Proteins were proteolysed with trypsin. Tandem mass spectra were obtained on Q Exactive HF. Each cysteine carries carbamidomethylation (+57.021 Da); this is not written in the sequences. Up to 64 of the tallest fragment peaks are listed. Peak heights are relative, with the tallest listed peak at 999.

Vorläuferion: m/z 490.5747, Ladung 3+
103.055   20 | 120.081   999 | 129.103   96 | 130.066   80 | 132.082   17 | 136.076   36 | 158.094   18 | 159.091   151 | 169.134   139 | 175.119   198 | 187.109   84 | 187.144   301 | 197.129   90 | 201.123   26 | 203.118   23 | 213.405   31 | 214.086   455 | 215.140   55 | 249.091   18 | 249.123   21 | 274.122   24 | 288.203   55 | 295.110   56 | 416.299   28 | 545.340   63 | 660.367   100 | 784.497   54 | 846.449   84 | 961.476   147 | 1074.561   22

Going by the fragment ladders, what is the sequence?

A precursor at m/z 490.5747 with charge 3+ means a neutral mass of 1468.702 Da.

y-ion series, C-terminus onward, starting at 19.018 (water plus a proton):
y1 175.119: +156.101 = R
y2 288.203: +113.084 = L/I
y3 416.299: +128.096 = K
y4 545.340: +129.041 = E
y5 660.367: +115.027 = D
y6 846.449: +186.082 = W
y7 961.476: +115.027 = D
y8 1074.561: +113.085 = L/I
Beyond the last y ion, up to the whole peptide (MH+): 395.15 = a gap, left open

So far the sequence reads (395.15 Da)LDWDEKLR, with masses in place of the unread parts. L is written for L/I.

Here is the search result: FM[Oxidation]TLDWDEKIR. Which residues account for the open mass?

FM[Oxidation]T weighs 395.151, for the gap of 395.15.
Total: 1468.702 Da calculated, 1468.702 Da from the precursor.

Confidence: 0.99
Annotated peaks:
- 120.081: F immonium
- 187.144: TL-CO internal
- 175.119: y1
- 159.091: W immonium
- 961.476: y7
- 660.367: y5
- 197.129: TL-H2O internal
- 846.449: y6
- 545.340: y4
- 295.110: b2
- 215.140: TL internal
- 288.203: y2
- 416.299: y3
- 1074.561: y8
- 249.091: M[Oxidation]T internal
- 158.094: y1-NH3